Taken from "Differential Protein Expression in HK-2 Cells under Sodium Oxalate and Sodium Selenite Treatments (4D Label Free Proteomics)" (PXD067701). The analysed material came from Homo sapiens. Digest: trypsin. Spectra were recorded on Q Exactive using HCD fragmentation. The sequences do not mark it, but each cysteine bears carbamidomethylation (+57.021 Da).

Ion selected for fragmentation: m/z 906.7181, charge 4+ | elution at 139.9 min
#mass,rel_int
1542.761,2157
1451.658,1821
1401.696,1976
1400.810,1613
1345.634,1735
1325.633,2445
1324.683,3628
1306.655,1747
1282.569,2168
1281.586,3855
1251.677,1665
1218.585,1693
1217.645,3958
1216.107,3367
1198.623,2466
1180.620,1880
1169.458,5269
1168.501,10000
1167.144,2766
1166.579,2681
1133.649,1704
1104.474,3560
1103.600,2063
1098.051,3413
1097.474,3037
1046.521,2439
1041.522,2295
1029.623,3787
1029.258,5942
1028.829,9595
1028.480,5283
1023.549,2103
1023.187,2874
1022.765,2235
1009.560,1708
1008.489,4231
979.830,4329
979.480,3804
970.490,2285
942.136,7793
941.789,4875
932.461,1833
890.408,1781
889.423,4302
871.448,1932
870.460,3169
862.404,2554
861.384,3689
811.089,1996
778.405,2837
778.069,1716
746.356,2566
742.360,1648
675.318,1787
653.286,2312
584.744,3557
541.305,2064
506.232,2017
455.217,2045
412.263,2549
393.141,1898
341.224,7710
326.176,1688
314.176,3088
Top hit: VQLAEPDLEQAAHLIQALSNHEDVIHVYDNIE (60%); alternatively something else (40%)
Observed mass: 3622.843 Da
Peaks accounted for:
653.286	y5
889.423	y7
1345.634	y11
341.224	b3
412.263	b4
541.305	b5
890.408	y15-17^2
1046.521	y18-17^2
1306.655	y23-17^2
870.460	b16-17^2